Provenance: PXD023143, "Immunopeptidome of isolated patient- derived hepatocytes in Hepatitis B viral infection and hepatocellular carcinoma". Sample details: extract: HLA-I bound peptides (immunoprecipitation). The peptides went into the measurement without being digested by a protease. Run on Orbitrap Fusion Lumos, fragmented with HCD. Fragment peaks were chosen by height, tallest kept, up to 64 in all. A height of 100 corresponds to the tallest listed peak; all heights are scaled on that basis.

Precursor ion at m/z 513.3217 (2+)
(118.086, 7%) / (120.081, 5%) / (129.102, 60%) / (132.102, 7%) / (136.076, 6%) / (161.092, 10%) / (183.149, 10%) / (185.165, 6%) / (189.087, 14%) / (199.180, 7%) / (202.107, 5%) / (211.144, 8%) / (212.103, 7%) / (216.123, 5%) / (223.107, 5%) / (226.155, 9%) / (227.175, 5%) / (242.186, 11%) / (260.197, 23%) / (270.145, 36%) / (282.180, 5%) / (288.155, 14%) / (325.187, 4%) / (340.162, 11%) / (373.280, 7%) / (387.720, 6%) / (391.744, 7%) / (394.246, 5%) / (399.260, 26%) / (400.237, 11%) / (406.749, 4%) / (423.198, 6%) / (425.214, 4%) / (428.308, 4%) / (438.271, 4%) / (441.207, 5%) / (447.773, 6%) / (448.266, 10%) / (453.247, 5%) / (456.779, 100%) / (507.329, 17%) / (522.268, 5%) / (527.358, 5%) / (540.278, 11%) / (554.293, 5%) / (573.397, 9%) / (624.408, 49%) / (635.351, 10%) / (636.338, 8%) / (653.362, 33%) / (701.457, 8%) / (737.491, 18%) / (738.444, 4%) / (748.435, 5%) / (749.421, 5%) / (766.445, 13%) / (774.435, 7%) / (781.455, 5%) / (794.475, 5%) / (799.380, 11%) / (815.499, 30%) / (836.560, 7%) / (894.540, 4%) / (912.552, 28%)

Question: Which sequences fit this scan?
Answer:
1. LPNQTVLKI (99%)

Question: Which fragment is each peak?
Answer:
132.102: y1
260.197: y2
373.280: y3
573.397: y5
701.457: y6
815.499: y7
912.552: y8
456.779: y8^2
211.144: b2
325.187: b3
453.247: b4
554.293: b5
653.362: b6
766.445: b7
894.540: b8
447.773: b8^2
242.186: y2-H2O
448.266: y8-NH3^2
635.351: b6-H2O
636.338: b6-NH3
748.435: b7-H2O
749.421: b7-NH3
183.149: a2
212.103: int PN
340.162: int PNQ
441.207: int PNQT
540.278: int PNQTV
Probable co-eluting peptide: TSVLPKPALV, charge 2, m/z 512.82; its peaks: y1 118.086, b2 189.087, b3 288.155, y4 399.260, y5 527.358, y6 624.408, y7 737.491, b8 794.475, y8 836.560